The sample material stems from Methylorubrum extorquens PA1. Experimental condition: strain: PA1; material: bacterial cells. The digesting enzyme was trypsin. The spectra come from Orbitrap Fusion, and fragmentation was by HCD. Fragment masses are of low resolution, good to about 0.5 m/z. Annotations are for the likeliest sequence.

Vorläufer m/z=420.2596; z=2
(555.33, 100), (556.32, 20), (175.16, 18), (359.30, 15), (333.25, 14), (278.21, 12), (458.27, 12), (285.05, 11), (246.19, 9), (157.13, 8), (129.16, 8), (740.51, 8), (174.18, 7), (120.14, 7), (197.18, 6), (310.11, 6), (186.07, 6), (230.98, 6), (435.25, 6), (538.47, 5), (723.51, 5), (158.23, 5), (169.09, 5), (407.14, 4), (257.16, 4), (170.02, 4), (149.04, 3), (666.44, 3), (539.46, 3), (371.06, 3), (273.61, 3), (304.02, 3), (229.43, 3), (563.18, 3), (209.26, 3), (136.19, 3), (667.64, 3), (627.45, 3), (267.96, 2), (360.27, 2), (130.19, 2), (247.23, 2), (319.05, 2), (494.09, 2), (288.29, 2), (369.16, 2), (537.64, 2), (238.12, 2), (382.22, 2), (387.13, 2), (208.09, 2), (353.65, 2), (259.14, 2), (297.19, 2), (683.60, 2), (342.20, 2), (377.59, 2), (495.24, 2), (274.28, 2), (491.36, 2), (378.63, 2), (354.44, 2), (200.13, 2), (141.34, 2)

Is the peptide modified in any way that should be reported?
No modifications to list.

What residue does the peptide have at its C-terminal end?
Arginine (R).

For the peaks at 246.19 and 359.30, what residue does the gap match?
The gap is 113.11, which matches leucine or isoleucine (L/I), residue mass 113.08.

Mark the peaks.
y1 +R at 175.16, y2 +A at 246.19, y3 +L at 359.30, y4 +V at 458.27, y5 +P at 555.33, y5(2+) at 278.21, y7 +GQ at 740.51, b2 +VG at 157.13, b3 +Q at 285.05, b4 +P at 382.22, y6-NH3 at 666.44, y7-NH3 at 723.51, a2 at 129.16, a3 at 257.16, y3 13C at 360.27, y5 13C at 556.32

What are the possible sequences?
1. VGQPVLAR: 99%

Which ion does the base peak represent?
What appears at m/z 555.33 is y5, namely the last 5 residues (PVLAR), charge 1+.

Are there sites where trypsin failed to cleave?
Zero missed sites.